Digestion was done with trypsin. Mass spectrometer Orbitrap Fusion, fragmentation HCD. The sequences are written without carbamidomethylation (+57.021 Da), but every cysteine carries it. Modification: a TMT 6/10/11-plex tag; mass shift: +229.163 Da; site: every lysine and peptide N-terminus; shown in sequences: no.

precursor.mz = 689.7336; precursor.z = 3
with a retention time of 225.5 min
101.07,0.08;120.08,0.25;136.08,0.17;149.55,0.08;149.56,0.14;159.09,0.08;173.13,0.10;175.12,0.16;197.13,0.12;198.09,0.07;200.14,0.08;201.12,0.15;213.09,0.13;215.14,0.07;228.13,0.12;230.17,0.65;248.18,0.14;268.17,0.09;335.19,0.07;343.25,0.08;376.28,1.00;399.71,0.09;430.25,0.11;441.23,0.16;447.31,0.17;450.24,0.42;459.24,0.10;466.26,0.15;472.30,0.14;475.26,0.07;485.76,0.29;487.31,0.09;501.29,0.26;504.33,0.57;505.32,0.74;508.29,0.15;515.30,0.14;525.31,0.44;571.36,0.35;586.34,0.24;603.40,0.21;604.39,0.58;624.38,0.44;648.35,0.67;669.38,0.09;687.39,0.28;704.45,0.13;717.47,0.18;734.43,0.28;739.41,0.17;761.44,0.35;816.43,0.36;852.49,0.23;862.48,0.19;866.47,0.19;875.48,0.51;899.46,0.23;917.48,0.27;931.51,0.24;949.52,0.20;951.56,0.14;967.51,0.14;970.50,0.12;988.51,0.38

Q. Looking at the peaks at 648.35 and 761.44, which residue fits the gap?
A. Difference 113.09, in line with leucine or isoleucine (L/I) (residue mass 113.08).

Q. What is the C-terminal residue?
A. R, that is, arginine.

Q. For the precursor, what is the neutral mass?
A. By the relation M = (m/z − 1.00728) × 3, M is 2066.179 Da.

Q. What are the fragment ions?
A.
y(1) +R	175.12
y(5)	525.31
y(6) +V	624.38
y(7) +D	739.41
y(8) +I	852.49
y(9) +V	951.56
b(2) +AE	430.25
b(3) +A	501.29
b(4) +F	648.35
b(5) +I	761.44
b(6) +N	875.48
y(5)-NH3	508.29
Imm-Q	101.07
Imm-F	120.08
whole tag	230.17

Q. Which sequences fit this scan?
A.
1. AEAFINLQVIDVPGPVR | secure

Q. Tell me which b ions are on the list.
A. b2, b3, b4, b5 and b6.